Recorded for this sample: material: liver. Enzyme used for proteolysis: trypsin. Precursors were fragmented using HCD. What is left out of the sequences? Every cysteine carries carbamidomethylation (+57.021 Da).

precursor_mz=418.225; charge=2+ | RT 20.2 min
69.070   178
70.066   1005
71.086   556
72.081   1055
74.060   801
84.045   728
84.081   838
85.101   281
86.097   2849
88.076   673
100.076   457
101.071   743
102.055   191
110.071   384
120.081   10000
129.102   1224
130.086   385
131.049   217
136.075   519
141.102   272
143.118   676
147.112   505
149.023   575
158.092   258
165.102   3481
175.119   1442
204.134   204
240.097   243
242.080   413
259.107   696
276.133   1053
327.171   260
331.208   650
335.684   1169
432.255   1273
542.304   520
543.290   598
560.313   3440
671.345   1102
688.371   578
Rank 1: FQQTGVR (prob. 0.99)
Elemental formula: C36H58N12O11
Bonds covered: 5 of 6
Peptide ends: one end was not made by the enzyme
Residues whose order the peaks leave open: G5-V6
Ions assigned:
175.119 y1
331.208 y3
432.255 y4
560.313 y5
688.371 y6
276.133 b2
158.092 y1-17
542.304 y5-18
543.290 y5-17
671.345 y6-17
335.684 y6-18^2
259.107 b2-17
72.081 imm. V
74.060 imm. T
84.045 imm. Q-17
101.071 imm. Q
120.081 imm. F